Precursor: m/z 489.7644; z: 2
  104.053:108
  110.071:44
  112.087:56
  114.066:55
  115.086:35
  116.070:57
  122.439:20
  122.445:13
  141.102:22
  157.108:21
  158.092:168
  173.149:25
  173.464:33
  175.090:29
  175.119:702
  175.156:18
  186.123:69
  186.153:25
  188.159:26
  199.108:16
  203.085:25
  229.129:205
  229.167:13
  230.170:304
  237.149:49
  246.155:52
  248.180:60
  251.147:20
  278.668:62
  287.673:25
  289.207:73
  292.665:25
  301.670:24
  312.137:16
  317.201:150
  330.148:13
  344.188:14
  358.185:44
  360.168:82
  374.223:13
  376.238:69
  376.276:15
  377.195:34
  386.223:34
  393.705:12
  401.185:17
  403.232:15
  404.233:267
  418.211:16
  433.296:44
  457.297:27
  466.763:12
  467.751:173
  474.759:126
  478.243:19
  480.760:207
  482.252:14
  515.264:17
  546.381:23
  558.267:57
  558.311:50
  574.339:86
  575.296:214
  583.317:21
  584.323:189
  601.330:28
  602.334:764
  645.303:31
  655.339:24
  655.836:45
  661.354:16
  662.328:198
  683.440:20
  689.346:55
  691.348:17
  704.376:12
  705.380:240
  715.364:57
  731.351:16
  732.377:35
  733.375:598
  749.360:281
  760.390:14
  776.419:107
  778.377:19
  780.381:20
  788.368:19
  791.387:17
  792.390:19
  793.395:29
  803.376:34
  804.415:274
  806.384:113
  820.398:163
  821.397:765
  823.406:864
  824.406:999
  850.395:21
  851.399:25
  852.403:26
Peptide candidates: {"[TMT6plex]-SSPTMAR": "99%"}
Modifications: a TMT 6/10/11-plex tag on the N-terminus
Error: -2.5 ppm
Bonds covered: 6 of 6
Observed mass: 977.514 Da
Order not shown by the fragments: none
Fragment assignments:
  104.053 Imm-M
  112.087 Imm-R-NH3
  157.108 y1-H2O
  158.092 y1-NH3
  175.090 internal MA-CO
  175.119 y1
  199.108 internal PT
  203.085 internal MA
  229.129 y2-NH3
  230.170 cleaved tag
  246.155 y2
  289.207 a1
  312.137 internal PTM-H2O
  317.201 b1
  330.148 internal PTM
  360.168 y3-NH3
  376.238 a2
  377.195 y3
  386.223 b2-H2O
  401.185 internal PTMA
  404.233 b2
  478.243 y4
  480.760 precursor-H2O++
  558.267 y5-NH3
  574.339 a4
  575.296 y5
  584.323 b4-H2O
  602.334 b4
  645.303 y6-NH3
  662.328 y6
  705.380 a5
  715.364 b5-H2O
  733.375 b5
  776.419 a6
  804.415 b6

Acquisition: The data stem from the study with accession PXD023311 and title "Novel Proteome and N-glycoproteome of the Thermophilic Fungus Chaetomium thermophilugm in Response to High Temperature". Organism(s): Thermochaetoides thermophila. The sample: strain: CGMCC 3.17990; material: mycelium; medium: CCM medium; time: 3 days growth; temperature: 30, 50 and 55 °C mixed in one TMT set; fraction: 8. The peptides come from proteins digested with trypsin. MS2 spectra: HCD, acquired on Q Exactive Plus.